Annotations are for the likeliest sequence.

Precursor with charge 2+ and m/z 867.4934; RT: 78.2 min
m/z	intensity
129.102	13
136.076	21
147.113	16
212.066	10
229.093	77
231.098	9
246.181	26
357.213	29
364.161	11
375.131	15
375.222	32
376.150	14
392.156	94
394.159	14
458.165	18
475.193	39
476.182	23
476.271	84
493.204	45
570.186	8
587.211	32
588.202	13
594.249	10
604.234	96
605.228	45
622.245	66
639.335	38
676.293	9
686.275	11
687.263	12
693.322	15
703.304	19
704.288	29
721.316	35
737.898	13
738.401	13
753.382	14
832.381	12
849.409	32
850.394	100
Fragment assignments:
mz,ion
147.113,y1+ +K
737.898,b13++
129.102,y1-H2O+
136.076,Y immonium
738.401,b13++ isotope
Call: KGIEISERDVIYAIK (about even, 60%)

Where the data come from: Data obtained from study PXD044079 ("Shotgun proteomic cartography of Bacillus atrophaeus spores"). The sample under study is from Bacillus atrophaeus ATCC 9372. Recorded for this sample: strain: ATCC 9372; material: spores; extract: SDS-PAGE single band, trypsin digest. The sample was digested using trypsin. What were the spectra measured on? Q Exactive HF.